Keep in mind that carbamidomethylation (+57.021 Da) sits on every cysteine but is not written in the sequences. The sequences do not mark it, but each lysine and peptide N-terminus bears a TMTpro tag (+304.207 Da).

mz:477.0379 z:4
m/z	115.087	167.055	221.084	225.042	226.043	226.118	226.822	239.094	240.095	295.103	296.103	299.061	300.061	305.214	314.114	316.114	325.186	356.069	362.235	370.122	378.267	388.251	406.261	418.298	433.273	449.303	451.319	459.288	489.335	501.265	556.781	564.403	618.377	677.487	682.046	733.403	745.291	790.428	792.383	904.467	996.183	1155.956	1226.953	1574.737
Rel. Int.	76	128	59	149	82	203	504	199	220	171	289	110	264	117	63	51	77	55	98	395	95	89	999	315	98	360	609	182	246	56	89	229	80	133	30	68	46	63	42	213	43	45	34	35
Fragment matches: [(451.319, "y1 +K"), (564.403, "y2 +I"), (677.487, "y3 +L"), (418.298, "b1 +I"), (489.335, "b2 +A"), (618.377, "b3 +E"), (733.403, "b4 +D"), (790.428, "b5 +G"), (904.467, "b6 +N"), (316.114, "internal AED"), (325.186, "internal PQV"), (305.214, "intact tag")]
Candidate sequences:
1. IAEDGNPQVLIK (prob. 99%)
Monoisotopic mass: 1904.1228 Da
Precursor error: -0.2 ppm
Explained intensity: 29%
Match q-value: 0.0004
Measured neutral mass: 1904.122 Da

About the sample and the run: Cleaved with trypsin. The instrument used was Orbitrap Fusion Lumos.